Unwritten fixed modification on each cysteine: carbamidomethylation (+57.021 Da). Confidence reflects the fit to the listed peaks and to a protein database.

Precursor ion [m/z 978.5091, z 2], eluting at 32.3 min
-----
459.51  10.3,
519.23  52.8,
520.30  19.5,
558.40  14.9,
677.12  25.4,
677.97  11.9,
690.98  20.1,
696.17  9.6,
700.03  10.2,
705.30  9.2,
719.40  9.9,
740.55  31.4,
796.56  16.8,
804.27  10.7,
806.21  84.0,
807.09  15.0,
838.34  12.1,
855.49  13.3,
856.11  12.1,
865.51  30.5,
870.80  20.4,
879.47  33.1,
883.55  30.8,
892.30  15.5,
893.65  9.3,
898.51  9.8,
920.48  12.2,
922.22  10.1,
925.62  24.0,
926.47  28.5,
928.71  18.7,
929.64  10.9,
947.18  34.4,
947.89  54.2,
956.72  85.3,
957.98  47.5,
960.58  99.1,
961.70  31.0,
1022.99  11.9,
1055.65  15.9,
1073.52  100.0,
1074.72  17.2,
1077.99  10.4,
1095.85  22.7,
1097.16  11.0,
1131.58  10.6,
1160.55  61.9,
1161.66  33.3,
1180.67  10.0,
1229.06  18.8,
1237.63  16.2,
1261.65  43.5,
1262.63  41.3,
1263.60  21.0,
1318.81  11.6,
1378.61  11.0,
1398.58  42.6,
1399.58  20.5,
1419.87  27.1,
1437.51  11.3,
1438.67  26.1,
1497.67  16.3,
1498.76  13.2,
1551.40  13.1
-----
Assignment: TPFIVHTSPGLTADLCAR
Certainty: 0.99
Elemental formula: C86H138N24O26S | Calculated monoisotopic mass: 1954.9935 Da | Intensity explained: 42% | Measured neutral mass: 1955.004 Da | Stretches of unproven order: T1-P2, F3-I4, P9-T12, A13-D14, L15-C16, A17-R18
Fragment assignments:
- y4, 519.23
- y4 iso1, 520.30
- b5, 558.40
- y13++, 700.03
- y6, 705.30
- b14++, 719.40
- y15++ or y7, 806.21
- a8, 855.49
- b16++, 856.11
- b8-H2O, 865.51
- y16++, 879.47
- b8, 883.55
- y10, 1073.52
- y11, 1160.55
- y11 iso1, 1161.66
- y12, 1261.65
- y12 iso1, 1262.63
- y13, 1398.58
- y13 iso1, 1399.58
- y14, 1497.67
- y14 iso1, 1498.76

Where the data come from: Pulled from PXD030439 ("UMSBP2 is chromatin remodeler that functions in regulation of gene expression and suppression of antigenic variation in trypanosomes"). Organism(s): Trypanosoma brucei. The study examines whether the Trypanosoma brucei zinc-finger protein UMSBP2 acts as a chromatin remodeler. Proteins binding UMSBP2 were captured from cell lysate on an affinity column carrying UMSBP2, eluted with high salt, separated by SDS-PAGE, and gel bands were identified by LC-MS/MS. Sample details: material: cell lysate; treatment: affinity pull-down with TbUMSBP2 bait; extract: high-salt eluate, SDS-PAGE gel band, tryptic digest. Digestion: trypsin. Instrument = LTQ Orbitrap; fragmentation = CID. Fragments were measured at unit resolution, so match them within 0.5 m/z.